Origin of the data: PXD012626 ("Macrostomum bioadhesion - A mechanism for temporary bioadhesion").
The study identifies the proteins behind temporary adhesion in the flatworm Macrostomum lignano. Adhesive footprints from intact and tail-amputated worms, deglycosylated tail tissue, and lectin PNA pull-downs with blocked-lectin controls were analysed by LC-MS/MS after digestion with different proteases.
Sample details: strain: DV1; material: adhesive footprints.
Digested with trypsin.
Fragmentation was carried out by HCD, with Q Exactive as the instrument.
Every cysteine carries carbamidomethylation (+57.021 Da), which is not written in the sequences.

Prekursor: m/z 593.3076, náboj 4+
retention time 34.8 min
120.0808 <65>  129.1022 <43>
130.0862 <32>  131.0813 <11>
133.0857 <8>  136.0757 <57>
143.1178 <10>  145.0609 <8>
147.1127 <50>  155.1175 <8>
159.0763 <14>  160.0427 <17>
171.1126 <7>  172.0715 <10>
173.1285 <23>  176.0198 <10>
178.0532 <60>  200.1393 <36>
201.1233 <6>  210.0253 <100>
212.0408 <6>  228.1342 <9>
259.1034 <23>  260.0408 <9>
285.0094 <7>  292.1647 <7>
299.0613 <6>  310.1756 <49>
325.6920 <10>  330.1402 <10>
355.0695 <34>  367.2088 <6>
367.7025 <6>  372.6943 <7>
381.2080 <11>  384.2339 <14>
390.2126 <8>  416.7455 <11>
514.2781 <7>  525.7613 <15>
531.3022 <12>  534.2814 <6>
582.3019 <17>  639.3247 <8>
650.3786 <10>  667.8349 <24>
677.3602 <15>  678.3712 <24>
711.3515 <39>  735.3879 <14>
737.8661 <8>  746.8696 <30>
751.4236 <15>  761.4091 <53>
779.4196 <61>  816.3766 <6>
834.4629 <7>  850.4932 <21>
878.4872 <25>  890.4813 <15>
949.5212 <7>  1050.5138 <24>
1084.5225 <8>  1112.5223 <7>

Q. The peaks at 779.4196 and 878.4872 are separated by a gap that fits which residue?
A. The match is valine (V): gap 99.0676, residue mass 99.0684.

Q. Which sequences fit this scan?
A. NIRFFTVASGNLCGRPGNVYK
Assignment confidence: confident

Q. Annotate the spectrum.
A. 147.1127 is y1 +K | 310.1756 is y2 +Y | 677.3602 is y6 | 890.4813 is y8 +GR | 1050.5138 is y9 +C | 525.7613 is y9^2+ | 582.3019 is y10^2+ +L | 639.3247 is y11^2+ +N | 667.8349 is y12^2+ +G | 711.3515 is y13^2+ +S | 746.8696 is y14^2+ +A | 228.1342 is b2 +NI | 384.2339 is b3 +R | 531.3022 is b4 +F | 678.3712 is b5 +F | 779.4196 is b6 +T | 390.2126 is b6^2+ | 878.4872 is b7 +V | 949.5212 is b8 +A | 129.1022 is y1-H2O | 130.0862 is y1-NH3 | 292.1647 is y2-H2O | 737.8661 is y14-H2O^2+ | 367.2088 is b3-NH3 | 514.2781 is b4-NH3 | 761.4091 is b6-H2O | 381.2080 is b6-H2O^2+ | 200.1393 is a2 | 650.3786 is a5 | 751.4236 is a6 | 850.4932 is a7 | 131.0813 is internal AS-CO | 143.1178 is internal VA-CO | 145.0609 is internal SG | 159.0763 is internal AS | 171.1126 is internal VA | 172.0715 is internal GN | 173.1285 is internal TV-CO | 201.1233 is internal TV | 259.1034 is internal SGN | 330.1402 is internal ASGN | 120.0808 is F immonium | 136.0757 is Y immonium

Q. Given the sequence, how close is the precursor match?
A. From the calculated m/z, 593.3088, an error of -2.1 ppm follows.

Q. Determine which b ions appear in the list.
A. b2, b3, b4, b5, b6, b7 and b8.